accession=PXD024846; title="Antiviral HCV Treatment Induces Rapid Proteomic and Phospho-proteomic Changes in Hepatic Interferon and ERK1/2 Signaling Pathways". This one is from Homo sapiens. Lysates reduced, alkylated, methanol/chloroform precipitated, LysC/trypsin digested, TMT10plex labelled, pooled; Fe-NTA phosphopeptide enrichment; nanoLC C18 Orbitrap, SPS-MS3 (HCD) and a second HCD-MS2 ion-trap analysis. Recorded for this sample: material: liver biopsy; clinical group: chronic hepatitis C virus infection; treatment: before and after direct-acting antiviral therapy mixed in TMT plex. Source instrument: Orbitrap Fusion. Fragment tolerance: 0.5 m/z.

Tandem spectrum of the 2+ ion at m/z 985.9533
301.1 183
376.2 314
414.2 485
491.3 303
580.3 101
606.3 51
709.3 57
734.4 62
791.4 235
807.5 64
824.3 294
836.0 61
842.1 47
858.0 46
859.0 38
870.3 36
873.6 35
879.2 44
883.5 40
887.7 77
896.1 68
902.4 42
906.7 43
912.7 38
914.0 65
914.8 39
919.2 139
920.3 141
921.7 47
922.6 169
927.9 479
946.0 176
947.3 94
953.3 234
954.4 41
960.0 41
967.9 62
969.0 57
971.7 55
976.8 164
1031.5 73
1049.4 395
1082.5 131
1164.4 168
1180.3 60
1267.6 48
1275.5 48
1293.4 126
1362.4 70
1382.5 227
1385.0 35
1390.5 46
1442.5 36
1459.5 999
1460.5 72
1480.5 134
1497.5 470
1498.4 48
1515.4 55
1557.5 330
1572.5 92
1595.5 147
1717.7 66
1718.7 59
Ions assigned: {"y1 +K[TMT6plex]": 376.2, "y2 +D": 491.3, "y3 +D": 606.3, "y4 +Q": 734.4, "y5 +G": 791.4, "y6 +E": 920.3, "y7 +E": 1049.4, "y8 +D": 1164.4, "y9 +E": 1293.4, "y11 +PS[Phospho]": 1557.5, "b1 +[TMT6plex]-A": 301.1, "b2 +L": 414.2, "b8": 1180.3, "b11 +GQD": 1480.5, "b12 +D": 1595.5, "y6-H2O": 902.4, "y7-H2O": 1031.5, "y9-H2O": 1275.5, "y10-H3PO4": 1362.4, "y10-H2O": 1442.5, "y11-H3PO4": 1459.5, "y12-H3PO4": 1572.5, "b4-H3PO4": 580.3, "b5-H3PO4": 709.3, "b6-H3PO4": 824.3, "b7-H3PO4": 953.3, "b8-H3PO4": 1082.5, "b10-H3PO4": 1267.6, "b11-H3PO4": 1382.5, "b12-H3PO4": 1497.5, "parent-H2O(2+)": 976.8, "b7-H3PO4+i": 954.4, "b12-H3PO4+i": 1498.4}
Proposed peptides:
* [TMT6plex]-ALPS[Phospho]EDEEGQDDK[TMT6plex] - 0.99
PTMs: a TMT 6/10/11-plex tag on the N-terminus, phosphorylation on S4 and a TMT 6/10/11-plex tag on K13
Elemental formula: C73[13C]8H130N17[15N]2O35P
Monoisotopic mass: 1969.8923 Da
Error: -0.1 ppm
Bonds covered: 11 of 12
Source protein: Nesprin-1 (SYNE1, Q8NF91)
Stretches of unproven order: P3-S4